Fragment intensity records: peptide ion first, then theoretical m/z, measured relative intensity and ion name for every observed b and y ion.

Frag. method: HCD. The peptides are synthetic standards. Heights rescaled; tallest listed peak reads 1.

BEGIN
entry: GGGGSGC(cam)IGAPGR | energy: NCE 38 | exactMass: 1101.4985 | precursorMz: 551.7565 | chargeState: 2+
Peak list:
115.050: 0.050 b2+; 172.072: 0.060 b3+
175.119: 0.120 y1+; 229.093: 0.050 b4+
232.140: 0.030 y2+; 316.125: 0.050 b5+
329.193: 0.570 y3+; 365.687: 0.010 y7++
373.147: 0.020 b6+; 400.230: 0.140 y4+
457.252: 1.000 y5+; 570.336: 0.430 y6+
730.366: 0.210 y7+; 787.388: 0.390 y8+
874.420: 0.150 y9+; 931.441: 0.050 y10+
988.463: 0.030 y11+
END

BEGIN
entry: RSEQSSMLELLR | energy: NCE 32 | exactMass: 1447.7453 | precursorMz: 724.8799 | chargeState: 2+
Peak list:
175.119: 1.000 y1+; 244.140: 0.050 b2+
288.203: 0.040 y2+; 373.183: 0.250 b3+
401.287: 0.440 y3+; 403.677: 0.030 b7++
460.219: 0.100 b8++; 501.242: 0.050 b4+
524.740: 0.130 b9++; 643.414: 0.050 y5+
675.306: 0.130 b6+; 774.454: 0.090 y6+
806.346: 0.220 b7+; 861.486: 0.090 y7+
919.430: 0.190 b8+; 948.518: 0.180 y8+
1048.473: 0.930 b9+; 1076.577: 0.230 y9+
1161.557: 0.340 b10+; 1205.620: 0.110 y10+
1274.641: 0.380 b11+; 1292.651: 0.340 y11+
END

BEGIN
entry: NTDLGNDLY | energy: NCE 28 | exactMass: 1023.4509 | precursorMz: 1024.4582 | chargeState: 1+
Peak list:
216.098: 1.000 b2+; 295.165: 0.140 y2+
331.125: 1.000 b3+; 444.209: 0.400 b4+
501.230: 0.230 b5+; 615.273: 0.210 b6+
694.341: 0.210 y6+; 730.300: 0.580 b7+
843.384: 0.340 b8+
END

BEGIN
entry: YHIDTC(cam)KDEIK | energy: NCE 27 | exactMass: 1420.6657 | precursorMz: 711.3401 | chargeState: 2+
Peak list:
147.113: 0.120 y1+; 260.197: 0.150 y2+
301.130: 1.000 b2+; 389.239: 0.060 y3+
414.214: 0.290 b3+; 504.266: 0.050 y4+
517.224: 0.020 b8++; 529.241: 0.110 b4+
561.279: 0.040 y9++; 581.745: 0.100 b9++
629.808: 0.520 y10++; 632.361: 0.030 y5+
638.287: 0.100 b10++; 790.319: 0.030 b6+
792.392: 0.040 y6+; 893.440: 0.140 y7+
918.414: 0.030 b7+; 1008.467: 0.450 y8+
1033.441: 0.060 b8+; 1121.551: 0.730 y9+
1162.483: 0.160 b9+; 1275.567: 0.090 b10+
END